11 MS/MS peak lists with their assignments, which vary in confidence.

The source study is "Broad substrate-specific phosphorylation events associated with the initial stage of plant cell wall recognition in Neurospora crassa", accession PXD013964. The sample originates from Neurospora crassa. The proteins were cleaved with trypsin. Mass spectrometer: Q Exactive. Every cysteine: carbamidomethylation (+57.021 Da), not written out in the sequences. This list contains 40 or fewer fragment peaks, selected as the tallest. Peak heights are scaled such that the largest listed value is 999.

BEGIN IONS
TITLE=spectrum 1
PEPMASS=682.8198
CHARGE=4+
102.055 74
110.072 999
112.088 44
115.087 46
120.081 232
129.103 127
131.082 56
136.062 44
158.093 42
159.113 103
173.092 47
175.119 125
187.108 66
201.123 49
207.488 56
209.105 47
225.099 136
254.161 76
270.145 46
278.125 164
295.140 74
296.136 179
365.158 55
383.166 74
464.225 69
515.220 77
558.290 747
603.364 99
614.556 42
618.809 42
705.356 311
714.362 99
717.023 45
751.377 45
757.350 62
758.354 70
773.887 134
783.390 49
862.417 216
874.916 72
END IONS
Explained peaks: 110.072 immonium H, 112.088 immonium R-NH3, 120.081 immonium F, 131.082 a(2), 158.093 y(1)-NH3, 159.113 int SV-CO, 175.119 y(1), 187.108 int SV, 201.123 int SL, 209.105 int AH, 225.099 int HS, 254.161 int PR, 278.125 b(3)-H2O, 296.136 b(3), 365.158 b(4)-H2O, 383.166 b(4), 464.225 b(5)-H2O, 558.290 y(11)++, 705.356 y(14)-H3PO4++, 751.377 b(8)-H2O, 773.887 y(15)-H3PO4++, 862.417 y(9), 874.916 y(17)-H3PO4++
Candidate peptides:
1. SAHSVSSLLSDHPQS[Phospho]PRPGQFSGGGR, 0.90
Formula: C111H175N38O41P
Calculated mass: 2727.2515 Da
Order not fixed by the main ion series: S1-H3, V5-S15, P16-R17, P18-G25

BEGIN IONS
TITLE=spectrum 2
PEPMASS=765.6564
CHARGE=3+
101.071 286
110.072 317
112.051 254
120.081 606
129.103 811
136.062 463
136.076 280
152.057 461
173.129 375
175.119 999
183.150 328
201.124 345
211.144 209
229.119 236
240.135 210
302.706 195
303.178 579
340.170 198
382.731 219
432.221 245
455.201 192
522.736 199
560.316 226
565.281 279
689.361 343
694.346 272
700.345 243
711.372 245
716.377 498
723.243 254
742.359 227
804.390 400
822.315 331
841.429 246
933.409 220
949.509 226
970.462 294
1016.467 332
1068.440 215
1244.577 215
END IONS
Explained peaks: 101.071 immonium Q, 175.119 y(1), 201.124 int LD-CO, 229.119 int LD, 303.178 y(2), 340.170 b(3)-H3PO4, 432.221 y(3), 455.201 b(4)-H3PO4, 560.316 y(4), 565.281 y(9)-H3PO4++, 689.361 y(5), 723.243 b(6)-H2O, 804.390 y(6), 822.315 b(7)-H2O, 970.462 b(9)-H3PO4, 1016.467 y(8)-H3PO4, 1068.440 b(9), 1244.577 y(10)-H3PO4
Candidate peptides:
1. RNS[Phospho]DTSVLDLT[Phospho]EDEKEQR, 0.95
Formula: C85H145N27O43P2
Calculated mass: 2293.9465 Da
Order not fixed by the main ion series: R1-D9, L10-E12

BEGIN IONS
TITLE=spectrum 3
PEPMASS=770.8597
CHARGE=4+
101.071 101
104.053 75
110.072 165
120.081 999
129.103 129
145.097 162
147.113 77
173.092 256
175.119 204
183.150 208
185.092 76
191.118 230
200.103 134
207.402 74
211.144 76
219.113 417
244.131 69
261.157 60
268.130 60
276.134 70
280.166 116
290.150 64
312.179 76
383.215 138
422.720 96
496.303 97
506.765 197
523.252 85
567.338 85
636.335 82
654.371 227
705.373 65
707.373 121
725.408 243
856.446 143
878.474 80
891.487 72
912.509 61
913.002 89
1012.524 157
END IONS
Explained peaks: 101.071 immonium Q, 104.053 immonium M, 110.072 immonium H, 120.081 immonium F, 145.097 a(2), 173.092 b(2), 175.119 y(1), 183.150 int PI-CO, 185.092 int PS, 200.103 int AQ, 211.144 int PI, 244.131 b(3), 276.134 int QF, 312.179 y(2), 383.215 y(3), 496.303 y(4), 567.338 y(5), 654.371 y(6), 725.408 y(7), 856.446 y(8)
Candidate peptides:
1. TAAQFSVS[Phospho]PSTFQSPISSSSFMASALAHR, 0.25
2. TAAQFSVSPSTFQS[Phospho]PISSSSFMASALAHR, 0.25
3. TAAQFS[Phospho]VSPSTFQSPISSSSFMASALAHR, 0.10
4. TAAQFSVSPSTFQSPIS[Phospho]SSSFMASALAHR, 0.05

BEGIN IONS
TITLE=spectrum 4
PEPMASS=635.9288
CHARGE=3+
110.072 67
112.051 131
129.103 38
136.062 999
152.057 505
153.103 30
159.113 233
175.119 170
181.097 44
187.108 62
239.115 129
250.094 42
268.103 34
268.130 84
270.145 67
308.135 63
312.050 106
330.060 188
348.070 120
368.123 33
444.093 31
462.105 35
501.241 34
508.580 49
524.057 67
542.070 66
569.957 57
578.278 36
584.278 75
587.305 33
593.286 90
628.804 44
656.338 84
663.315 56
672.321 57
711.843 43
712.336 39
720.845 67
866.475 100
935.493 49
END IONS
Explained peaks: 159.113 a(2), 175.119 y(1), 187.108 b(2), 270.145 b(3)-H3PO4, 368.123 b(3), 501.241 y(9)-H3PO4++, 593.286 y(11)-H3PO4++, 628.804 y(12)-H3PO4++, 672.321 y(13)-H3PO4++, 720.845 y(14)-H3PO4++
Candidate peptides:
1. SVT[Phospho]PSAPSS[Phospho]VTNGDRDR, 0.55
2. SVT[Phospho]PSAPSSVT[Phospho]NGDRDR, 0.25

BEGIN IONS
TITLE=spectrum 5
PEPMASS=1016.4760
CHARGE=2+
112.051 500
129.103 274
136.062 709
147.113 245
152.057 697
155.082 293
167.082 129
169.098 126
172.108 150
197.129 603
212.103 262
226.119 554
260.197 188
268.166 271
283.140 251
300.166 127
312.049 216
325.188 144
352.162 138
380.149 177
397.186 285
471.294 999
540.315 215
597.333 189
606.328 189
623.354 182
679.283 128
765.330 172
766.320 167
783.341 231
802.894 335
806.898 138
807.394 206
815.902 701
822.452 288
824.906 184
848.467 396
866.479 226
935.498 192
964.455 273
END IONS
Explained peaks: 129.103 y(1)-H2O, 147.113 y(1), 197.129 b(2)-H2O, 226.119 int APG, 260.197 y(2), 268.166 b(3)-H2O, 283.140 int PGAG, 325.188 int PNL, 397.186 int PGAGN, 471.294 y(4), 540.315 y(5)-H3PO4, 824.906 y(20)-H3PO4++, 866.479 y(9)-H3PO4, 964.455 y(9)
Candidate peptides:
1. LTAPGAGNGGGGASPGATS[Phospho]PNLK, 0.85
Formula: C81H135N26O33P
Calculated mass: 2030.9422 Da
Order not fixed by the main ion series: L1-S14, P15-S19, P20-N21

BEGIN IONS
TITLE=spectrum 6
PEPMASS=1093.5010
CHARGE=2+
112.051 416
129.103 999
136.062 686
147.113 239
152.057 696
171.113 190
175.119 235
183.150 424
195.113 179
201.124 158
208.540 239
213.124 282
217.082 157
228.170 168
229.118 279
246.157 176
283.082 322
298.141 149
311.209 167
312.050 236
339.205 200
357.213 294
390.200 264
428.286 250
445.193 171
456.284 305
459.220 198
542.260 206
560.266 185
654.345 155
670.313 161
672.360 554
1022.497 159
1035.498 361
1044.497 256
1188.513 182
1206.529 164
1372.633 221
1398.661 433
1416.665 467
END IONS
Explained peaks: 129.103 y(1)-H2O, 147.113 y(1), 228.170 b(2), 339.205 b(3)-H2O, 357.213 b(3), 390.200 y(4), 428.286 a(4), 445.193 int EVSE, 456.284 b(4), 459.220 y(5)-H3PO4, 560.266 y(6)-H3PO4, 654.345 b(6)-H2O, 672.360 b(6), 1044.497 precursor-H3PO4++, 1206.529 y(14)-H3PO4, 1416.665 y(16)-H3PO4
Candidate peptides:
1. KVEVSEPLSGSESAGATS[Phospho]GGEK, 0.80
2. KVEVSEPLSGSESAGAT[Phospho]SGGEK, 0.05

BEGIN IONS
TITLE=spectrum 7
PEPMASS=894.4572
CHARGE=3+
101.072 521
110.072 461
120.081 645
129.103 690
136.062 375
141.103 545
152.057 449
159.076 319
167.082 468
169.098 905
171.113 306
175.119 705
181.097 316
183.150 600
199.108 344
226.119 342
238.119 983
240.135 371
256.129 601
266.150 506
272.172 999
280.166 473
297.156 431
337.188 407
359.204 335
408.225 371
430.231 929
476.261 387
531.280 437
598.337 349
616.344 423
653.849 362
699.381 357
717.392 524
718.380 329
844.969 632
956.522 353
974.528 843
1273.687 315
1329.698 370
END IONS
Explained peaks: 110.072 immonium H, 167.082 b(2)-H3PO4, 175.119 y(1), 238.119 int PAS-H2O, 240.135 int AAP, 256.129 int PAS, 266.150 b(3)-H3PO4, 272.172 y(2), 280.166 y(5)++, 337.188 b(4)-H3PO4, 359.204 y(3), 408.225 b(5)-H3PO4, 598.337 y(6)-H2O, 616.344 y(6), 699.381 y(7)-H2O, 717.392 y(7), 956.522 y(10)-H2O, 974.528 y(10)
Candidate peptides:
1. S[Phospho]PVAALSHPASIAAPASVGSLTGSISPR, 0.90
Formula: C113H190N33O40P
Calculated mass: 2680.3585 Da
Order not fixed by the main ion series: S1-V18, G19-L21, S24-I25

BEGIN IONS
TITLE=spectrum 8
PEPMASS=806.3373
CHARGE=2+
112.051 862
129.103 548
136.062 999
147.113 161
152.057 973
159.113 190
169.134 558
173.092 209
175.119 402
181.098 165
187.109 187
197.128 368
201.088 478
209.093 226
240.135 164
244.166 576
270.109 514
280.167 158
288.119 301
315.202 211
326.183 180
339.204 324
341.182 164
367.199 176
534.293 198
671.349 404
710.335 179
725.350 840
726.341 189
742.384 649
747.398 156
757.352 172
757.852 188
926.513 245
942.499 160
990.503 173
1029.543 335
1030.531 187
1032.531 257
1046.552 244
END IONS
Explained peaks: 173.092 a(2), 175.119 y(1), 201.088 b(2), 270.109 b(3)-H2O, 288.119 b(3), 757.352 precursor-H3PO4++, 757.852 precursor-H3PO4++ isotope
Candidate peptides:
1. AESVS[Phospho]S[Phospho]IAGTTVSSR, 0.30
2. AESVSS[Phospho]IAGTTVSS[Phospho]R, 0.05

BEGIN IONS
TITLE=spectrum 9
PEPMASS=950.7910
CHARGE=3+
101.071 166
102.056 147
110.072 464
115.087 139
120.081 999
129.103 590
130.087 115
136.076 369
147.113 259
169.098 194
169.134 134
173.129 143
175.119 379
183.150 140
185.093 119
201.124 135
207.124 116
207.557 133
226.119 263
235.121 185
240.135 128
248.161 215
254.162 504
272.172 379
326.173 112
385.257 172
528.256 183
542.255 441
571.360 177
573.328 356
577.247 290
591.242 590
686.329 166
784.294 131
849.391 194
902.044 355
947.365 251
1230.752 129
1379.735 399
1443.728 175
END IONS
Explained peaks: 101.071 immonium Q, 102.056 immonium E, 110.072 immonium H, 120.081 immonium F, 136.076 immonium Y, 175.119 y(1), 207.124 int PH-CO, 226.119 int PQ, 235.121 int PH, 254.162 b(2), 385.257 y(3), 542.255 b(9)-H3PO4++, 591.242 b(9)++, 686.329 b(6)-H3PO4, 849.391 b(7)-H3PO4, 947.365 b(7), 1379.735 y(12)-CH4SO, 1443.728 y(12)
Candidate peptides:
1. RPS[Phospho]FTDYPHIIPQETQSM[Oxidation]QIPLR, 0.55
2. RPSFT[Phospho]DYPHIIPQETQSM[Oxidation]QIPLR, 0.35

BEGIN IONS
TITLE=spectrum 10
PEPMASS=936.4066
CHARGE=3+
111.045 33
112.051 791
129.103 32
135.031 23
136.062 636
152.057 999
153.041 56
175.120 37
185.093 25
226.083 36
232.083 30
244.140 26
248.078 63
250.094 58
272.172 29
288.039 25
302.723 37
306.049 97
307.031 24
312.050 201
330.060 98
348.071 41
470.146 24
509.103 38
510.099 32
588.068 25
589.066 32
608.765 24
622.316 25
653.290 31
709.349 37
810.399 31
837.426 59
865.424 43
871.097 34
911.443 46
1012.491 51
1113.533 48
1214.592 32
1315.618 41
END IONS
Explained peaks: 175.120 y(1), 244.140 b(2), 622.316 y(6), 709.349 y(7), 810.399 y(8), 911.443 y(9), 1012.491 y(10), 1113.533 y(11), 1214.592 y(12), 1315.618 y(13)
Candidate peptides:
1. RSS[Phospho]QRSAS[Phospho]GATTAATTTTTTSTATSSR, 0.15
2. RSS[Phospho]QRS[Phospho]ASGATTAATTTTTTSTATSSR, 0.15
3. RSSQRS[Phospho]ASGATT[Phospho]AATTTTTTSTATSSR, 0.10
4. RSSQRS[Phospho]AS[Phospho]GATTAATTTTTTSTATSSR, 0.10

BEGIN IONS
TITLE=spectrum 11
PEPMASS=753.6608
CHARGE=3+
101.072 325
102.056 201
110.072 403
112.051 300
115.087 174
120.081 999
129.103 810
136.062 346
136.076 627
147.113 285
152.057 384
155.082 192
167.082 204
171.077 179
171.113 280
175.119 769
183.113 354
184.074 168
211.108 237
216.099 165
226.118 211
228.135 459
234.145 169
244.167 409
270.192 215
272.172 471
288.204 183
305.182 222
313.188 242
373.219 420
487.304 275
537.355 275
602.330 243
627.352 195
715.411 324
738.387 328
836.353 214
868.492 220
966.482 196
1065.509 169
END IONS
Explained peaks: 101.072 immonium Q, 120.081 immonium F, 136.076 immonium Y, 175.119 y(1), 216.099 int GAS, 270.192 b(2), 373.219 y(3), 537.355 b(5)
Candidate peptides:
1. RLPGIM[Oxidation]SYFNQS[Phospho]GAST[Phospho]PTR, 0.10
2. RLPGIM[Oxidation]S[Phospho]YFNQS[Phospho]GASTPTR, 0.10
3. RLPGIM[Oxidation]SY[Phospho]FNQSGAST[Phospho]PTR, 0.05
4. RLPGIM[Oxidation]SYFNQS[Phospho]GAS[Phospho]TPTR, 0.05